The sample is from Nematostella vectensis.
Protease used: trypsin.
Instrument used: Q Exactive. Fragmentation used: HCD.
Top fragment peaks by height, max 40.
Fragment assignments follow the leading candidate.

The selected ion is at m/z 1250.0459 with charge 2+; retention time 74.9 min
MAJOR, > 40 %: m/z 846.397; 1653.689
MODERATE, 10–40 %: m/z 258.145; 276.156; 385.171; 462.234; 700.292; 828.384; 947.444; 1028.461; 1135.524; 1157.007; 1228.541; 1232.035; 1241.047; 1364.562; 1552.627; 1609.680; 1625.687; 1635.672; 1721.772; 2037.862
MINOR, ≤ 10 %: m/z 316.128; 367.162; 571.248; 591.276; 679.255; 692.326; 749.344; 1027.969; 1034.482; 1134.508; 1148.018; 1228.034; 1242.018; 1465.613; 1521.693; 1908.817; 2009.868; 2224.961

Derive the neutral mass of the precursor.
The neutral mass is 2498.077 Da, from (m/z − 1.00728) × 2.

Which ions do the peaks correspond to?
258.145 = y2-H2O, 276.156 = y2, 316.128 = int(EW), 385.171 = int(PGTE), 462.234 = y3, 571.248 = int(PGTEW), 591.276 = y4, 679.255 = b6, 692.326 = y5, 700.292 = int(PGTEWE), 749.344 = y6, 828.384 = y7-H2O, 846.397 = y7, 947.444 = y8, 1027.969 = y18++, 1034.482 = y9, 1134.508 = b10, 1135.524 = y10, 1148.018 = y20-H2O++, 1157.007 = y20++, 1241.047 = prec-H2O++, 1364.562 = b12, 1465.613 = b13, 1521.693 = y13, 1552.627 = b14, 1625.687 = a15, 1635.672 = b15-H2O, 1653.689 = b15, 1721.772 = y15, 1908.817 = b18, 2009.868 = a19, 2037.862 = b19

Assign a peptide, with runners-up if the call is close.
ADEESFVAERDDTSTPGTEWEK
Est. probability: 99%

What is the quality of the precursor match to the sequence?
The m/z calculates to 1250.0433, so the error is +2.1 ppm.